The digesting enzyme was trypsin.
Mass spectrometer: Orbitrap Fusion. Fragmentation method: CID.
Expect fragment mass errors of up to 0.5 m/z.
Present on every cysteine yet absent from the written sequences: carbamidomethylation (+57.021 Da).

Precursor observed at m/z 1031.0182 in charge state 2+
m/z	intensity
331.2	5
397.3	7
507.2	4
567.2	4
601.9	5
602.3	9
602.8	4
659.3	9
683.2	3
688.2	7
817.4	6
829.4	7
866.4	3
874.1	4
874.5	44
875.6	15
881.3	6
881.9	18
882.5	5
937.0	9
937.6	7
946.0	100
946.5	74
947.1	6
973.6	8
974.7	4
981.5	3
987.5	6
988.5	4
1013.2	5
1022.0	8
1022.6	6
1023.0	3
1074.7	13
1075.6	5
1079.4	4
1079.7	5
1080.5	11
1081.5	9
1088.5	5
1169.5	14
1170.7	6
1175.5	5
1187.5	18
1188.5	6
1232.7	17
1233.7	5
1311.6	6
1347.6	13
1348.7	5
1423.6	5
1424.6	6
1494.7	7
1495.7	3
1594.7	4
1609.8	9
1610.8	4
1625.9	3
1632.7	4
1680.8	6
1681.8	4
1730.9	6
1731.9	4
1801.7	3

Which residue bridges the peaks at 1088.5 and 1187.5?
Taking the difference yields 99.0, in agreement with valine (V), residue mass 99.1.

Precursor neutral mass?
(m/z − 1.00728) × 2 = 2060.022 Da.

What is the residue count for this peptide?
Number of residues: 20.

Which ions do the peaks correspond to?
331.2 → y3
567.2 → b6
817.4 → y7
829.4 → b8
874.5 → y8
875.6 → y8 M+1
937.0 → y18-H2O++
946.0 → y18++
973.6 → y9
974.7 → y9 M+1
987.5 → b10
988.5 → b10 M+1
1022.0 → parent-H2O++
1074.7 → y10
1075.6 → y10 M+1
1088.5 → b11
1169.5 → b12-H2O
1170.7 → b12-H2O M+1
1175.5 → y11
1187.5 → b12
1188.5 → b12 M+1
1232.7 → y12
1233.7 → y12 M+1
1347.6 → y13
1348.7 → y13 M+1
1494.7 → y14
1495.7 → y14 M+1
1609.8 → y15
1610.8 → y15 M+1
1680.8 → y16
1681.8 → y16 M+1
1730.9 → b17
1731.9 → b17 M+1
1801.7 → b18

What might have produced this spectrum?
AVPLADFDGTTVGEEEVALK
Estimated confidence: confident, 99%
Other possibilities: none close

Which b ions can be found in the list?
b6, b8, b10, b11, b12, b17 and b18.

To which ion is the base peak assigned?
At m/z 946.0 the ion is y18++, which denotes the last 18 residues (PLADFDGTTVGEEEVALK), charge 2+.

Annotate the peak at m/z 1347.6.
Identity of m/z 1347.6: y13 - the last 13 residues (DGTTVGEEEVALK), charge 1+.